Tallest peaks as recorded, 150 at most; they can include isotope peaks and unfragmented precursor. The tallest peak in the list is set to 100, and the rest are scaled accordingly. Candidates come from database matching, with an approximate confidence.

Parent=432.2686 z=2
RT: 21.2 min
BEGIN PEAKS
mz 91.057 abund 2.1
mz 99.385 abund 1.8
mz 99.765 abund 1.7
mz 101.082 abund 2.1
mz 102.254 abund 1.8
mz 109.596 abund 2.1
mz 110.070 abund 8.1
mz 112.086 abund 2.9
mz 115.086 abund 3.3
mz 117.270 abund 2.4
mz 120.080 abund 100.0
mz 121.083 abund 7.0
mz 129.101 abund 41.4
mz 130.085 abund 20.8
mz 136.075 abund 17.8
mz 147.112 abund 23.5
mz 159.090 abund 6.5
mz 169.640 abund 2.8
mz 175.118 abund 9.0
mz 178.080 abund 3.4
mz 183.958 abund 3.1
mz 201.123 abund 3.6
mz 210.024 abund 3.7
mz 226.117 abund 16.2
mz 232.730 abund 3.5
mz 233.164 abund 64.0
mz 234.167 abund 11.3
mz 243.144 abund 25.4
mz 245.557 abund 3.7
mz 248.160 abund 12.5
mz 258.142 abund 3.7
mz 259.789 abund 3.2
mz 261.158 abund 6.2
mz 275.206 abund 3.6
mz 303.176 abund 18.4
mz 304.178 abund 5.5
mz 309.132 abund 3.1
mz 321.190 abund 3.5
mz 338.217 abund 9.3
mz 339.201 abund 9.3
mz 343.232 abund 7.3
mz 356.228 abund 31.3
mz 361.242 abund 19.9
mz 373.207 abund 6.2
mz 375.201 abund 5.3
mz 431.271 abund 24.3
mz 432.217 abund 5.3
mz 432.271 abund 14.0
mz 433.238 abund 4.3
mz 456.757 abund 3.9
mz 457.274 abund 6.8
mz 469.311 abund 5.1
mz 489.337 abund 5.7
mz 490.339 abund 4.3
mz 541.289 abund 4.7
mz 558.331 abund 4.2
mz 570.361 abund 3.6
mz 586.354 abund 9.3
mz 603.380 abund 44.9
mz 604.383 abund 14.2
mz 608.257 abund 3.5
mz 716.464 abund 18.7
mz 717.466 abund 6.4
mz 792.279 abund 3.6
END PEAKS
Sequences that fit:
1. FINKITK (prob. 0.99)
Chemical formula: C41H70N10O10 | Precursor error: -5.8 ppm | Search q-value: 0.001 | Stretches of unproven order: none
Fragment annotation:
y1: 147.112
y2: 248.160
y3: 361.242
y4: 489.337
y5: 603.380
y6: 716.464
b2: 261.158
b3: 375.201
y1-H2O: 129.101
y1-NH3: 130.085
y3-H2O: 343.232
y5-NH3: 586.354
b4-H2O++: 243.144
a2: 233.164
p++: 432.271
internal INK: 356.228
internal NKIT: 457.274
internal INKI: 469.311
imm F: 120.080
imm F isotope: 121.083
a2 isotope: 234.167
y5 isotope: 604.383
y6 isotope: 717.466

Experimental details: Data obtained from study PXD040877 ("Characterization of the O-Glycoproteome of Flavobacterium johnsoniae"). The origin of the sample is Flavobacterium johnsoniae UW101. The sample: strain: UW101; material: soluble fraction; extract: SDS-PAGE gel bands, trypsin digest. enzyme=trypsin. Acquisition was done on Orbitrap Fusion Lumos.